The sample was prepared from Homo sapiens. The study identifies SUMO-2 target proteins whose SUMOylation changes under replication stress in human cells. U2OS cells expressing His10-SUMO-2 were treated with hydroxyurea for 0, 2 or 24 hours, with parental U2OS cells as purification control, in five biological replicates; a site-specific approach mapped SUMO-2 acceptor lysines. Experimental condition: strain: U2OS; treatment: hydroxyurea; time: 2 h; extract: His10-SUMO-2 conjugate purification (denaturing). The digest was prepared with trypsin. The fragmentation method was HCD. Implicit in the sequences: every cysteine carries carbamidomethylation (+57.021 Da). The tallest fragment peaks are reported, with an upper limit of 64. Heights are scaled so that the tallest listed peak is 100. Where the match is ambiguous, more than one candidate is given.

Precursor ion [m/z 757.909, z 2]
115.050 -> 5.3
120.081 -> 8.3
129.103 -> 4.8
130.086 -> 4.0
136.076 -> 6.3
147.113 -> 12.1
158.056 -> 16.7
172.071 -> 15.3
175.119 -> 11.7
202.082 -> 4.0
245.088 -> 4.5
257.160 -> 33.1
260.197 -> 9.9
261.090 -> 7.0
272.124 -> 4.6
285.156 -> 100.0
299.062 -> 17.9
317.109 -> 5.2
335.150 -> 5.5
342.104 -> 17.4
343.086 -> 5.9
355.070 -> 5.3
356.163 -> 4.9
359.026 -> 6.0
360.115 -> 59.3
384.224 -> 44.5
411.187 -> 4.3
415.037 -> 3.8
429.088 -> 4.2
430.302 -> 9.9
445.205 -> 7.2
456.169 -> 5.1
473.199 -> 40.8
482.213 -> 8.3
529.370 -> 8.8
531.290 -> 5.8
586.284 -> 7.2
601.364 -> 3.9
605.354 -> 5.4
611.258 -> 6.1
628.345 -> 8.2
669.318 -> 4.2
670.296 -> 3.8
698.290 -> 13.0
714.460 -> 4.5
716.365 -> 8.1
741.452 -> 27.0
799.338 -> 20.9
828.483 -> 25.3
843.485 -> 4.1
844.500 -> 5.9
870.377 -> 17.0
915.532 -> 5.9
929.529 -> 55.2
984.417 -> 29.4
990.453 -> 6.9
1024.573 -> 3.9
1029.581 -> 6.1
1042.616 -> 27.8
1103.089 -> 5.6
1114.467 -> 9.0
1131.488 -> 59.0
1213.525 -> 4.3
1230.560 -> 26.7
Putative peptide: (carb)-NSDLLTSPDVGLLK
Chance of being right: 0.99
Mods: carbamylation on the N-terminus; Elemental formula: C65H111N17O24; Backbone bonds with an ion: 11 of 13; Taxon: Homo sapiens; Measured neutral mass: 1513.803 Da; Order not shown by the fragments: P8-D9, G11-L12
Assigned peaks: y1+ at 147.113 | y2+ at 260.197 | y4+ at 430.302 | y5+ at 529.370 | y7+ at 741.452 | y8+ at 828.483 | y9+ at 929.529 | y10+ at 1042.616 | b1+ at 158.056 | b2+ at 245.088 | b3+ at 360.115 | b4+ at 473.199 | b5+ at 586.284 | y1-H2O+ at 129.103 | y1-NH3+ at 130.086 | b3-H2O+ at 342.104 | b3-NH3+ at 343.086 | b4-NH3+ at 456.169 | b6-H2O+ at 669.318 | a4+ at 445.205 | internal DVG at 272.124